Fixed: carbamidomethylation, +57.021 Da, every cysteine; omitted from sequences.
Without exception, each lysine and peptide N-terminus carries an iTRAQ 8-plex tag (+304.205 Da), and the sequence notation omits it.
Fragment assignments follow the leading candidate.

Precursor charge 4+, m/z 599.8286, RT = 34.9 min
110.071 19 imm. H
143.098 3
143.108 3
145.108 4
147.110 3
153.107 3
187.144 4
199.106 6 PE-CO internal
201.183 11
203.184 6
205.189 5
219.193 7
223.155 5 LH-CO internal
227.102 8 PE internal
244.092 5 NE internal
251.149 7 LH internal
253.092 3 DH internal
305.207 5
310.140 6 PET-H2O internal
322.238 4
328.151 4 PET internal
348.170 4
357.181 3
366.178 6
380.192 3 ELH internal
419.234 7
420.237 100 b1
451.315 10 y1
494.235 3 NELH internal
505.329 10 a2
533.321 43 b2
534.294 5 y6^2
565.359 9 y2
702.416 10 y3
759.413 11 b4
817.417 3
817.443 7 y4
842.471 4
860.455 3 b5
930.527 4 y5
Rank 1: DLPETLNELHLDHNK - almost certain
Mass error: -4.3 ppm | Intensity explained: 77% | Protein's organism: Felis catus

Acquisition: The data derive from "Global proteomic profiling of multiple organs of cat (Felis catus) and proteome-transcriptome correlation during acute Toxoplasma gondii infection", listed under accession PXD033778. Derived from Felis catus. Peptides were produced with trypsin as the protease. Run on TripleTOF 5600.